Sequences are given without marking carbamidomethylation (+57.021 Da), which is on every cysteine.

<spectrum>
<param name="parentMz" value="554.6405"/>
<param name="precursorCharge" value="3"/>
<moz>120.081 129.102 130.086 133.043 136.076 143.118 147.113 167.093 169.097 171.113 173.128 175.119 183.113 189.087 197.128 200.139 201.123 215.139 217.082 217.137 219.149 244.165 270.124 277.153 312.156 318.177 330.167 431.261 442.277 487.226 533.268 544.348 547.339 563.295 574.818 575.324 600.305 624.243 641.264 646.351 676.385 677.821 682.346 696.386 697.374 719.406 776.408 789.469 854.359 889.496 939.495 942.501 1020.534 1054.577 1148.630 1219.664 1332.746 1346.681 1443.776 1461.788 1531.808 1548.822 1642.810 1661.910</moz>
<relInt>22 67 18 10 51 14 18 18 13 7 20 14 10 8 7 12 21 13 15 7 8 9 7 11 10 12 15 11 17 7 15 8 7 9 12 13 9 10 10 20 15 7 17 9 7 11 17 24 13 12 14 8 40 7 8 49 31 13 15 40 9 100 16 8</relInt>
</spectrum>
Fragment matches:
129.102: y1-H2O
130.086: y1-NH3
147.113: y1
173.128: a2
183.113: b2-H2O
189.087: int. SE-CO
200.139: int. AK
201.123: b2
217.082: int. SE
312.156: b3-H2O
330.167: b3
547.339: y4
574.818: y9++
575.324: y9++ iso1
776.408: y6
889.496: y7
1020.534: y8
1148.630: y9
1219.664: y10
1332.746: y11
1443.776: y12-H2O
1461.788: y12
1531.808: y13-NH3
1548.822: y13
1661.910: prec
Top candidate: LSEIAKMLNDRLMK, probability 0.99
Elemental formula: C71H128N20O21S2
Matched intensity: 53%
Cleavages seen: 10 of 13
From protein: Vitellogenin (NEMVEDRAFT_v1g205229, A7S177)
Protein's organism: Nematostella vectensis

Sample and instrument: Sample source (organism): Nematostella vectensis. Proteins were digested with trypsin. Instrument of acquisition: Q Exactive. The peak lists were processed by MaxQuant, which moves fragments of known charge to their 1+ m/z.